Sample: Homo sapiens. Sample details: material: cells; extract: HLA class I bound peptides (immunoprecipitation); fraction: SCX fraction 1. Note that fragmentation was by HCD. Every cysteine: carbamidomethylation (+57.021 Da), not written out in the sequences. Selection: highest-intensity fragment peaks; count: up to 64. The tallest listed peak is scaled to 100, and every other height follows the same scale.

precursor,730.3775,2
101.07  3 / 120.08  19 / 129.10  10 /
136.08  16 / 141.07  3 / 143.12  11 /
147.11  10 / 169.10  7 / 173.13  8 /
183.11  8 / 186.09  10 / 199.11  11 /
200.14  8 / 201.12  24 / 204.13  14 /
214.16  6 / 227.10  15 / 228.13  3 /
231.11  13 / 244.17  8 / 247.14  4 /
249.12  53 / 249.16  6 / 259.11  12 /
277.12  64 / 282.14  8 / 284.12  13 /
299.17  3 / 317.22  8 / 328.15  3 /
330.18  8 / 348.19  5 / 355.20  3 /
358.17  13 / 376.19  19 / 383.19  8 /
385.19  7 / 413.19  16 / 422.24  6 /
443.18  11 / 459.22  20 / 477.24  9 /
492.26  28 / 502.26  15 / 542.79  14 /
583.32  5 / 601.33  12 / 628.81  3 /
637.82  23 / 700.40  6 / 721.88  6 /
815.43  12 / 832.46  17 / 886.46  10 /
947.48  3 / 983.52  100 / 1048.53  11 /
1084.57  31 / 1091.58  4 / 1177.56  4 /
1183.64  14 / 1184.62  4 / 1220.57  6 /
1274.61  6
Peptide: Q(+0.98)FVTPADVVSGNPK [99%]
Elemental formula: C65H102N16O22
Calculated mass: 1458.7355 Da
Error: +3.4 ppm
Bonds covered: 10 of 13
Precursor neutral mass: 1458.740 Da
Order not fixed by the main ion series: Q1-F2, S10-N12
Peak labels:
101.07  3 unassigned / 120.08  19 imm F / 129.10  10 y1-H2O /
136.08  16 unassigned / 141.07  3 unassigned / 143.12  11 unassigned /
147.11  10 y1 / 169.10  7 internal-PA / 173.13  8 internal-VT-CO /
183.11  8 internal-VT-H2O / 186.09  10 unassigned / 199.11  11 internal-TP /
200.14  8 unassigned / 201.12  24 internal-VT / 204.13  14 unassigned /
214.16  6 unassigned / 227.10  15 unassigned / 228.13  3 unassigned /
231.11  13 unassigned / 244.17  8 y2 / 247.14  4 internal-FV /
249.12  53 a2 / 249.16  6 unassigned / 259.11  12 b2-H2O /
277.12  64 b2 / 282.14  8 unassigned / 284.12  13 internal-PAD /
299.17  3 unassigned / 317.22  8 unassigned / 328.15  3 unassigned /
330.18  8 unassigned / 348.19  5 a3 / 355.20  3 unassigned /
358.17  13 b3-H2O / 376.19  19 b3 / 383.19  8 internal-PADV /
385.19  7 unassigned / 413.19  16 unassigned / 422.24  6 unassigned /
443.18  11 unassigned / 459.22  20 b4-H2O / 477.24  9 b4 /
492.26  28 y10²⁺ / 502.26  15 y5 / 542.79  14 y11²⁺ /
583.32  5 y6-H2O / 601.33  12 y6 / 628.81  3 unassigned /
637.82  23 unassigned / 700.40  6 y7 / 721.88  6 unassigned /
815.43  12 y8 / 832.46  17 unassigned / 886.46  10 y9 /
947.48  3 unassigned / 983.52  100 y10 / 1048.53  11 unassigned /
1084.57  31 y11 / 1091.58  4 unassigned / 1177.56  4 unassigned /
1183.64  14 y12 / 1184.62  4 unassigned / 1220.57  6 unassigned /
1274.61  6 unassigned